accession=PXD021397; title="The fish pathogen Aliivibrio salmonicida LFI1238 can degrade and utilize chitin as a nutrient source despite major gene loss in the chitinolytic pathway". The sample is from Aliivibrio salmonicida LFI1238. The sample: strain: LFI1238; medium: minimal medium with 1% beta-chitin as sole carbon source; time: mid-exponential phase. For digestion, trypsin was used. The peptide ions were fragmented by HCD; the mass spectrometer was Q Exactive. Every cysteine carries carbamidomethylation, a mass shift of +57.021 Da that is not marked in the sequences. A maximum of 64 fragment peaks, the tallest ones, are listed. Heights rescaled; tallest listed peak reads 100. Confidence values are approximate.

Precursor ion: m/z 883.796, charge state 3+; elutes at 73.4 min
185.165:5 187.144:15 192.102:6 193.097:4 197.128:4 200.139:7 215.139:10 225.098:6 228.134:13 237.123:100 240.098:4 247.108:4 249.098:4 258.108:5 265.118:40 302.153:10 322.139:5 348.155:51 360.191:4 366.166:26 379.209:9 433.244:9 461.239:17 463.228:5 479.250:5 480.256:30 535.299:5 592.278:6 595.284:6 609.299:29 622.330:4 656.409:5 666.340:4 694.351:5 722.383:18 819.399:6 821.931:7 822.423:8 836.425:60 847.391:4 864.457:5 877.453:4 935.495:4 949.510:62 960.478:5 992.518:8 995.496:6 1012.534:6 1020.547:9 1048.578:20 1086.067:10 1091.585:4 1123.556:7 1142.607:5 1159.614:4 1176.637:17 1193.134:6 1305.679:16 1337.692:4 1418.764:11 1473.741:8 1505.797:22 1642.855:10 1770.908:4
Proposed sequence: TYTIMGLVQHSLEQVINIETGFR [very strong, 99%]
Modified residues: none | Formula: C118H189N31O36S | Calculated monoisotopic mass: 2648.3632 Da | Intensity explained: 86% | Organism: Aliivibrio salmonicida | Precursor neutral mass: 2648.366 Da | Order not shown by the fragments: T1-Y2, G6-L7, G21-R23
Labelled peaks:
185.165 5 ?
187.144 15 internal TI-CO
192.102 6 ?
193.097 4 ?
197.128 4 internal TI-H2O
200.139 7 internal VQ-CO
215.139 10 internal TI
225.098 6 internal HS
228.134 13 internal VQ
237.123 100 a2+
240.098 4 internal EQ-H2O
247.108 4 b2-H2O+
249.098 4 ?
258.108 5 internal EQ
265.118 40 b2+
302.153 10 internal IMG
322.139 5 ?
348.155 51 b3-H2O+
360.191 4 ?
366.166 26 b3+
379.209 9 y3+
433.244 9 ?
461.239 17 b4-H2O+
463.228 5 y4-NH3+
479.250 5 b4+
480.256 30 y4+
535.299 5 ?
592.278 6 b5-H2O+
595.284 6 ?
609.299 29 y5+
622.330 4 ?
656.409 5 ?
666.340 4 ?
694.351 5 ?
722.383 18 y6+
819.399 6 y7-NH3+
821.931 7 y14++
822.423 8 ?
836.425 60 y7+
847.391 4 ?
864.457 5 ?
877.453 4 y15-NH3++
935.495 4 y16++
949.510 62 y8+
960.478 5 ?
992.518 8 ?
995.496 6 ?
1012.534 6 b18-NH3++
1020.547 9 y18++
1048.578 20 y9+
1086.067 10 y19++
1091.585 4 ?
1123.556 7 ?
1142.607 5 y20++
1159.614 4 y10-NH3+
1176.637 17 y10+
1193.134 6 y21++
1305.679 16 y11+
1337.692 4 ?
1418.764 11 y12+
1473.741 8 b13+
1505.797 22 y13+
1642.855 10 y14+
1770.908 4 y15+